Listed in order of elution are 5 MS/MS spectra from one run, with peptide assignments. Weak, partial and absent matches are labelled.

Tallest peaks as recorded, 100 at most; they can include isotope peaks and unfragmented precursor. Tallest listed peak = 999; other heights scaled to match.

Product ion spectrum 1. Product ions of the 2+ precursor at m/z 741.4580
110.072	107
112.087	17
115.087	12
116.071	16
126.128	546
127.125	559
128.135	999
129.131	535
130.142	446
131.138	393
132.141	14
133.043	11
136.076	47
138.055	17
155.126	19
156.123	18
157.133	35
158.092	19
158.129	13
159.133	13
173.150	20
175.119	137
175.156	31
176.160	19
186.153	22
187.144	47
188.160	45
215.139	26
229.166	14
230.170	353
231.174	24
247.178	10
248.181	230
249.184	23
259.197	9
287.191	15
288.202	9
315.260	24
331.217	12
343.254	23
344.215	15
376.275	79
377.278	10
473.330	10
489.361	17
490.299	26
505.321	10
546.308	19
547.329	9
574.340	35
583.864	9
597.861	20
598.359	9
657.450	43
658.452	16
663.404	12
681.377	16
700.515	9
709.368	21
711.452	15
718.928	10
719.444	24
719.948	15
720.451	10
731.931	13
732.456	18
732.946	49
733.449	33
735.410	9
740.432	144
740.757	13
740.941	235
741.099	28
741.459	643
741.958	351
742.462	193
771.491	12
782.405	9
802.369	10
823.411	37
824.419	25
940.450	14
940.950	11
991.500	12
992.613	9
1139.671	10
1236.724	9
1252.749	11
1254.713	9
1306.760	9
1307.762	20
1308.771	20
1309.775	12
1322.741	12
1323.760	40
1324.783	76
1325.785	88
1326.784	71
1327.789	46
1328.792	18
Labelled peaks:
immonium R-NH3	112.09
reporter ion	126.13
reporter ion	127.13
reporter ion	128.14
reporter ion	129.13
reporter ion	130.14
reporter ion	131.14
reporter ion isotope	132.14
immonium Y	136.08
y1-NH3	158.09
y1	175.12
whole tag	230.17
whole tag isotope	231.17
y2	288.20
a1	315.26
b1	343.25
y4	490.30
b5++	547.33
b6++	597.86
b6++ isotope	598.36
b2	700.52
parent-H2O++	732.46
parent-NH3++	732.95
parent-NH3++ isotope	733.45
parent++	741.46
parent++ isotope	741.96
parent++ 2nd isotope	742.46
y6	782.41
b4	992.61
y7	1139.67
Shortlist:
#1 [TMT6plex]-LK[TMT6plex]YETTIR | 0.95
Modified residues: a TMT 6/10/11-plex tag on the N-terminus and a TMT 6/10/11-plex tag on K2
Calculated monoisotopic mass: 1480.9019 Da
Source protein: Complement factor B (CFB, P81187)
Measured neutral mass: 1480.901 Da

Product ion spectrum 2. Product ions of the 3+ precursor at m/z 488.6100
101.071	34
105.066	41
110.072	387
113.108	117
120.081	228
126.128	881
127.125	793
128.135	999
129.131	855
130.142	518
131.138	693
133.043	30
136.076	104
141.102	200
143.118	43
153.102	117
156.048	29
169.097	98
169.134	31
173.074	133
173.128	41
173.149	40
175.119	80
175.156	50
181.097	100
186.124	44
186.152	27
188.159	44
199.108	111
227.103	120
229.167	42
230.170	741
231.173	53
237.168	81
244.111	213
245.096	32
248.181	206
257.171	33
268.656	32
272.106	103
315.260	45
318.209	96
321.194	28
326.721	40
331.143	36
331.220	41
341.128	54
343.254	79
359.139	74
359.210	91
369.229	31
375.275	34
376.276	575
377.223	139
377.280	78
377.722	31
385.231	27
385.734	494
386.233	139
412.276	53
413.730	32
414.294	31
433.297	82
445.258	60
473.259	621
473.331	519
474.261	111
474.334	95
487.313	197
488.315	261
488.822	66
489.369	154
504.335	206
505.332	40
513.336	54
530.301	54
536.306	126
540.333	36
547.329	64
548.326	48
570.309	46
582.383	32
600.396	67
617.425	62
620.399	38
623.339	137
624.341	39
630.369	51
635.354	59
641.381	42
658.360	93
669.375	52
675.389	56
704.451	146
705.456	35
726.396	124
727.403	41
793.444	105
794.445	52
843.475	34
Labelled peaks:
reporter ion	126.13
reporter ion	127.13
reporter ion	128.14
reporter ion	129.13
reporter ion	130.14
reporter ion	131.14
immonium C(cam)	133.04
whole tag	230.17
whole tag isotope	231.17
y2++	268.66
a1	331.22
b1	359.21
y1	376.28
y1 isotope	377.28
a2	445.26
b2	473.26
b2 isotope	474.26
y2	536.31
b3	570.31
y3	623.34
y3 isotope	624.34
a4	641.38
b4	669.38
b5	726.40
b5 isotope	727.40
y5	793.44
y5 isotope	794.45
Shortlist:
#1 [TMT6plex]-ENPVGLSC[Carbamidomethyl]K[TMT6plex] as its M+2 isotope | 0.99
Modified residues: a TMT 6/10/11-plex tag on the N-terminus, carbamidomethylation on C8 and a TMT 6/10/11-plex tag on K9
Calculated monoisotopic mass: 1460.8063 Da
Source protein: Complement C3 (LOC528040, E1B805)
Measured neutral mass: 1462.808 Da (M+2 peak)

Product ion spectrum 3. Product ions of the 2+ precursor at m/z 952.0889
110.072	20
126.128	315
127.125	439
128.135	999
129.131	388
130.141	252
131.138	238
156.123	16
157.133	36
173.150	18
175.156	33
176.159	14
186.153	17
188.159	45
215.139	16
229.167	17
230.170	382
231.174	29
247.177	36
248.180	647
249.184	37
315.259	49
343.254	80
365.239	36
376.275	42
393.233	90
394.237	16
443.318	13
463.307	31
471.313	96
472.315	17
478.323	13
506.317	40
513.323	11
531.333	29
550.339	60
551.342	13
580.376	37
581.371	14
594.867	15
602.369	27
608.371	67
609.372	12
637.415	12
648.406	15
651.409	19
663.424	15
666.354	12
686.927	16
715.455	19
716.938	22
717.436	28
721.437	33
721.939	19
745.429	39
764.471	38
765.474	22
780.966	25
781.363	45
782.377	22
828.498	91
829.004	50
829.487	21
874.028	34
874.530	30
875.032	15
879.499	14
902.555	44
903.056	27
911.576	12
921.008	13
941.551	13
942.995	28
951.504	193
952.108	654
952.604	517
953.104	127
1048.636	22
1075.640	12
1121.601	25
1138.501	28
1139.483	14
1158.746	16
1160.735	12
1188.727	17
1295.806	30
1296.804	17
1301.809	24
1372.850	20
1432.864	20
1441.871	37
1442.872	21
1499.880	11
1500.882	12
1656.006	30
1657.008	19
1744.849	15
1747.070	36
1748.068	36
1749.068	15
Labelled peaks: nothing assigned
Shortlist: not identified
Measured neutral mass: 1902.163 Da

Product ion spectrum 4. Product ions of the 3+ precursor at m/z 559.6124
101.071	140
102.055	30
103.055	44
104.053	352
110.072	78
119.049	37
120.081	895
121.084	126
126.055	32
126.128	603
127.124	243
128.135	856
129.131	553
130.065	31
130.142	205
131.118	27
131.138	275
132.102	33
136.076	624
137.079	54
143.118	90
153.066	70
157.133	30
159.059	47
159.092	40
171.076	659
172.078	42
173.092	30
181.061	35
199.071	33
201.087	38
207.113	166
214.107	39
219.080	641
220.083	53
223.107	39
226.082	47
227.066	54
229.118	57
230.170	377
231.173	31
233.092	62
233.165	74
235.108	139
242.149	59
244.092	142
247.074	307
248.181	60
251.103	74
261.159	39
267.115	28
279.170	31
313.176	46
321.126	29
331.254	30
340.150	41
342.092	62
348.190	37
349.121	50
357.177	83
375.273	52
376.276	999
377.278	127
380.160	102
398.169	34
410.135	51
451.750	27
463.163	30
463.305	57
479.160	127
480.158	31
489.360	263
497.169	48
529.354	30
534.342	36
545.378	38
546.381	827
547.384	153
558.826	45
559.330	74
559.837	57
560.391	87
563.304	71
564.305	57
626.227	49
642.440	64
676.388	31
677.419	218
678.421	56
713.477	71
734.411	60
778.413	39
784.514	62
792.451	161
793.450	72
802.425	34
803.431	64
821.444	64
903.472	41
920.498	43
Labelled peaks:
immonium Q	101.07
immonium M	104.05
immonium F	120.08
immonium F isotope	121.08
reporter ion	126.13
reporter ion	127.12
reporter ion	128.14
reporter ion	129.13
reporter ion	130.14
reporter ion	131.14
immonium Y	136.08
immonium Y isotope	137.08
int. SF-CO	207.11
a2	219.08
a2 isotope	220.08
int. YS-CO	223.11
whole tag	230.17
whole tag isotope	231.17
int. YS-H2O	233.09
int. FL-CO	233.17
int. SF	235.11
int. LQ	242.15
int. QD	244.09
b2	247.07
int. YS	251.10
int. FL	261.16
int. SFL	348.19
int. LQD	357.18
y1	376.28
y1 isotope	377.28
int. YSF-H2O	380.16
int. YSF	398.17
b3	410.14
y6-H2O++	451.75
b4-H2O	479.16
y2	489.36
b4	497.17
y3-NH3	529.35
y3	546.38
y3 isotope	547.38
b5-H2O	626.23
y4	677.42
y4 isotope	678.42
y5	792.45
y5 isotope	793.45
y6-NH3	903.47
y6	920.50
Shortlist:
#1 DMYSFLQDMGLK[TMT6plex] | 0.99
Modified residues: a TMT 6/10/11-plex tag on K12
Calculated monoisotopic mass: 1675.8153 Da
Source protein: Alpha-2-macroglobulin (A2M, Q7SIH1)
Measured neutral mass: 1675.815 Da

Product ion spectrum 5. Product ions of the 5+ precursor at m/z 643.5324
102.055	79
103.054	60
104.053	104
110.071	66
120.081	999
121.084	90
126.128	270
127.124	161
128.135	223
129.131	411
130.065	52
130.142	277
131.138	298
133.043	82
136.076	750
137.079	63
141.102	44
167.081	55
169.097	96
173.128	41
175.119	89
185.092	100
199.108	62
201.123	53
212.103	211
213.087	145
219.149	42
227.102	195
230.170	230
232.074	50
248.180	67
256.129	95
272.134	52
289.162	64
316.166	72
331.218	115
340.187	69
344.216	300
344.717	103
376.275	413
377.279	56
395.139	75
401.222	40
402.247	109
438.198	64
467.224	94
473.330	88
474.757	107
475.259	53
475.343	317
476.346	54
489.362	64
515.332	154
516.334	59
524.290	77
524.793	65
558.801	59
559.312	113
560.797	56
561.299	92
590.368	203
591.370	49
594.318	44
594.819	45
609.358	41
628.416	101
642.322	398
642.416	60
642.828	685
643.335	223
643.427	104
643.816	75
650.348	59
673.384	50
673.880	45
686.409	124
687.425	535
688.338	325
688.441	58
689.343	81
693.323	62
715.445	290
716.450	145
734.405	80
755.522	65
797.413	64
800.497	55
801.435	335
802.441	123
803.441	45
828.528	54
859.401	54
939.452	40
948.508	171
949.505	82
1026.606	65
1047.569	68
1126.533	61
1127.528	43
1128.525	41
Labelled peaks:
immonium E	102.06
immonium M	104.05
immonium F	120.08
immonium F isotope	121.08
reporter ion	126.13
reporter ion	127.12
reporter ion	128.14
reporter ion	129.13
reporter ion	130.14
reporter ion	131.14
immonium C(cam)	133.04
immonium Y	136.08
immonium Y isotope	137.08
int. PA-CO	141.10
int. SP-H2O	167.08
int. PA	169.10
int. SP	185.09
int. PE-CO	199.11
int. PN	212.10
int. PD	213.09
int. PE	227.10
whole tag	230.17
int. C[Carbamidomethyl]A	232.07
int. PAS	256.13
b1	331.22
int. PEL	340.19
y4++	344.22
y4++ isotope	344.72
y1	376.28
y1 isotope	377.28
int. C[Carbamidomethyl]AY	395.14
int. PNPE	438.20
int. PASPN	467.22
y2	475.34
y2 isotope	476.35
b3	559.31
y3	590.37
y3 isotope	591.37
y4	687.43
y5	800.50
b5	801.44
b5 isotope	802.44
b5 2nd isotope	803.44
b6	948.51
b6 isotope	949.51
y7	1026.61
b7	1047.57
Shortlist:
#1 [TMT6plex]-TPMEIFVC[Carbamidomethyl]AYFMPASPNPELPDVK[TMT6plex] as its M+2 isotope | 0.95
Modified residues: a TMT 6/10/11-plex tag on the N-terminus, carbamidomethylation on C8 and a TMT 6/10/11-plex tag on K24
Calculated monoisotopic mass: 3210.6209 Da
Measured neutral mass: 3212.626 Da (M+2 peak)

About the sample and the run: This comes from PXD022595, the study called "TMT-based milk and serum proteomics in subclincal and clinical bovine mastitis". Derived from Bos taurus. The sample: material: serum. Peptides were generated by digestion with trypsin. Instrument: Q Exactive.